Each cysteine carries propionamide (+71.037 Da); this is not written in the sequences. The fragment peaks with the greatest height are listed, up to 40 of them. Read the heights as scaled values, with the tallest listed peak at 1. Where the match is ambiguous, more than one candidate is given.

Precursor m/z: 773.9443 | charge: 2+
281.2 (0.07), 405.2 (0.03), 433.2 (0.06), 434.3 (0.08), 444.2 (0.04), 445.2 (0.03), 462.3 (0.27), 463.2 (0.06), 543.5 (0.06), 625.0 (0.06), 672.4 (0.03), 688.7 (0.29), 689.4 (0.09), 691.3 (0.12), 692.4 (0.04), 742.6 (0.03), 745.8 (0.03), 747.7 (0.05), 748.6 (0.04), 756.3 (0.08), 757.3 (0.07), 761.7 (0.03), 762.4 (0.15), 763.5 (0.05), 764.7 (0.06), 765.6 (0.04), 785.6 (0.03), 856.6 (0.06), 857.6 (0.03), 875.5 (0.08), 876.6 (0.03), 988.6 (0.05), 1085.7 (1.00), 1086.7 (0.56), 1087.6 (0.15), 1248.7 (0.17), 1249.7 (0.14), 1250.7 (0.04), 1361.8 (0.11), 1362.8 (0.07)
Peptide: GKLYPIIAGSALTDK
Probability: 99%
Modifications: none | Elemental formula: C71H119N17O21 | Calculated monoisotopic mass: 1545.8766 Da | Error: -1.7 ppm | Matched intensity: 74% | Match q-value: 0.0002 | Neutral mass: 1545.874 Da
Marked peaks:
691.3	y7
762.4	y8
875.5	y9
988.6	y10
1085.7	y11
543.5	y11++
1248.7	y12
625.0	y12++
1361.8	y13
462.3	b4
672.4	b6
785.6	b7
856.6	b8
281.2	b3-H2O
444.2	b4-H2O
434.3	a4
463.2	b4 isotope
692.4	y7 isotope
763.5	y8 isotope
876.6	y9 isotope
1086.7	y11 isotope
1249.7	y12 isotope
1362.8	y13 isotope

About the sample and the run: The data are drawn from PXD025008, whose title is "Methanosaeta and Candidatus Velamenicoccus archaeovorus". Sample conditions: run type: fraction series; organism: Methanosaeta and Candidatus Velamenicoccus archaeovorus (enrichment culture); material: cells; medium: methanogenic medium with limonene as carbon source; extract: 10 000 S pellet (10kS cells); fraction: gel slice 04. The digest was prepared with trypsin. These are CID spectra acquired on LTQ Orbitrap Velos. Low-resolution MS/MS; allow 0.5 m/z on fragment masses.